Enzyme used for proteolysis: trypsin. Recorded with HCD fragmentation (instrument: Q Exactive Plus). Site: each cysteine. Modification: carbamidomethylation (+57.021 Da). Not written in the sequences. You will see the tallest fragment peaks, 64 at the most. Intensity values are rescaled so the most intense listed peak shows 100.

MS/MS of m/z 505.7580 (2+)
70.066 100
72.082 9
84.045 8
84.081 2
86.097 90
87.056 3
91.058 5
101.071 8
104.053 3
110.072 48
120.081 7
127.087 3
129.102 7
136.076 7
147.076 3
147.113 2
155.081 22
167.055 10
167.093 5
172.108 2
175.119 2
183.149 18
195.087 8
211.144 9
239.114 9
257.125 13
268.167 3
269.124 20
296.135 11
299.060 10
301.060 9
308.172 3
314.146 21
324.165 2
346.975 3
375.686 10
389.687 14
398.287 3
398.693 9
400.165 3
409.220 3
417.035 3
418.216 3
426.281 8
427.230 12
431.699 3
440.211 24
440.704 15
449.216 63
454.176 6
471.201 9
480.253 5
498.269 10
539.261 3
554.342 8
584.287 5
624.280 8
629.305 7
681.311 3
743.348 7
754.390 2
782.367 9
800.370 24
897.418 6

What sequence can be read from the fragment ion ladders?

The precursor's neutral mass is 1009.501 Da, given m/z 505.7580 and charge 2+.

Beginning at water plus a proton (19.018), read the y ions from the C-terminus:
y2 257.125: +238.107 = a gap that may be H + T (this step gives no order)
y3 314.146: +57.021 = G
y4 427.230: +113.084 = L/I
y5 498.269: +71.039 = A
y6 629.305: +131.036 = M
y7 743.348: +114.043 = N
y8 800.370: +57.022 = G
y9 897.418: +97.048 = P
What remains between the final y ion and the whole peptide (MH+)? 113.09 = L/I

Starting from a proton (1.007), the b series reads from the N-terminus:
b2 211.144: +210.137 = a gap that may be L/I + P (this step gives no order)
b3 268.167: +57.023 = G
b? 584.287: +316.120 = a gap that may be C(+57.02) + R (this step gives no order)
b? 754.390: +170.103 = a gap that may be A + V, or G + L/I (this step gives no order)
From the last b ion to the whole peptide (MH+ - H2O): 238.11 = a gap that may be H + T (this step gives no order)

Reading, N- to C-terminus: LPGNMALG{238.107} (unresolved stretches are given as masses). Mass does not tell L from I, so L stands for either.

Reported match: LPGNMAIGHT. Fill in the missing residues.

The gap of 238.107 is HT, calculated 238.107.
Peptide mass: 1009.502 Da (calculated).

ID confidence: 99%
Peaks accounted for:
70.066	Imm-P
86.097	Imm-L/I
87.056	Imm-N
104.053	Imm-M
110.072	Imm-H
127.087	int(PG-CO)
155.081	int(PG)
167.093	int(GH-CO)
183.149	a2
195.087	int(GH)
211.144	b2
239.114	y2-H2O
257.125	y2
268.167	b3
269.124	int(PGN)
296.135	y3-H2O
308.172	int(IGH)
314.146	y3
400.165	int(PGNM)
409.220	y4-H2O
427.230	y4
440.211	y9-H2O++
440.704	y9-NH3++
449.216	y9++
471.201	int(PGNMA)
480.253	y5-H2O
498.269	y5
584.287	b6
629.305	y6
743.348	y7
754.390	b8
782.367	y8-H2O
800.370	y8
897.418	y9